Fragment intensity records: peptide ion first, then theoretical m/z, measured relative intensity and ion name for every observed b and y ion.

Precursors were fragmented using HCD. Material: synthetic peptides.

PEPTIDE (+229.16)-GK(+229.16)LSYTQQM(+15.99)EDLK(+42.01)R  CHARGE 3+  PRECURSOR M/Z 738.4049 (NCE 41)
175.1190 (90) <y1>
287.1917 (9) <b1>
322.7284 (17) <b2++>
345.2245 (14) <y2>
379.2704 (17) <b3++>
422.7865 (45) <b4++>
458.3085 (100) <y3>
504.3181 (29) <b5++>
554.8420 (28) <b6++>
573.3355 (19) <y4>
618.8713 (26) <b7++>
644.4496 (12) <b2>
682.9006 (12) <b8++>
702.3781 (14) <y5>
757.5336 (6) <b3>
844.5657 (5) <b4>
1108.6766 (5) <b6>
1236.7352 (2) <b7>

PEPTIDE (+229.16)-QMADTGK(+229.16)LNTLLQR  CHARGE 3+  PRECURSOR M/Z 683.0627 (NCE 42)
175.1190 (100) <y1>
303.1775 (7) <y2>
358.2288 (84) <b1>
416.2616 (12) <y3>
489.2693 (26) <b2>
529.3456 (12) <y4>
560.3064 (18) <b3>
595.8338 (28) <b7++>
630.3933 (8) <y5>
636.4035 (6) <y9++>
652.3759 (21) <b8++>
675.3333 (45) <b4>
686.9273 (30) <y10++>
709.3973 (27) <b9++>
744.4363 (22) <y6>
759.9211 (18) <b10++>
845.4796 (12) <y13++>
857.5203 (12) <y7>

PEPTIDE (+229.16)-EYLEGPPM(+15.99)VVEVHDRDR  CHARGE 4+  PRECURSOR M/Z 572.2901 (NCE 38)
175.1190 (51) <y1>
223.6271 (3) <y3++>
290.1459 (5) <y2>
359.2128 (40) <b1>
399.2043 (11) <y6++>
446.2470 (12) <y3>
456.8945 (20) <y11+++>
463.7256 (5) <y7++>
489.2454 (28) <y12+++>
513.2598 (20) <y8++>
522.2761 (100) <b2>
562.7940 (29) <y9++>
635.3602 (75) <b3>
684.8381 (54) <y11++>
698.3329 (2) <y5>
733.3644 (5) <y12++>
761.8752 (8) <y13++>
764.4028 (38) <b4>
797.4012 (3) <y6>
821.4243 (75) <b5>
826.3965 (2) <y14++>